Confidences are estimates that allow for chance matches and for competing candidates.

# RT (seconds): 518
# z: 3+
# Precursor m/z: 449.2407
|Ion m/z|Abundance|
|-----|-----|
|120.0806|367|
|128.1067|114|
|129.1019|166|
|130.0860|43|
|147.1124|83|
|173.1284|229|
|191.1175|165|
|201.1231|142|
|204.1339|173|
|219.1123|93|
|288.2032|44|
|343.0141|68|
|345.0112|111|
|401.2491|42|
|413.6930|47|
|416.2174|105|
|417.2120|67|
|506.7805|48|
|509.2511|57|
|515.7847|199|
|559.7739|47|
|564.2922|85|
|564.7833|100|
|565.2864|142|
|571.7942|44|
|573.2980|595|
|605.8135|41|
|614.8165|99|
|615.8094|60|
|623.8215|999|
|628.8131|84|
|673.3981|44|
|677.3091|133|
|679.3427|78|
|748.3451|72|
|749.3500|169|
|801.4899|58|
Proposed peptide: VTDNDKLRAEGK (0.99)
Modified residues: none
Elemental formula: C55H96N18O21
Calculated monoisotopic mass: 1344.6997 Da
Explained intensity: 62%
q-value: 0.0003
Neutral mass: 1344.700 Da
Identified fragments: y11(2+) at 623.8215 | y10(2+) at 573.2980 | a2 at 173.1284 | y9(2+) at 515.7847 | y2 at 204.1339 | y1-18 at 129.1019 | b2 at 201.1231 | y11(3+) at 416.2174 | y10-17(2+) at 564.7833 | y11-18(2+) at 614.8165 | y10-18(2+) at 564.2922 | y1 at 147.1124 | y7 at 801.4899 | y9-18(2+) at 506.7805 | b10(2+) at 571.7942 | y6 at 673.3981 | y1-17 at 130.0860 | y7(2+) at 401.2491

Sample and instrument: Recorded for this sample: material: biological traces on historical clothing; extract: SDS-PAGE single band, trypsin digest. Digestion: trypsin. Instrument | Orbitrap Astral.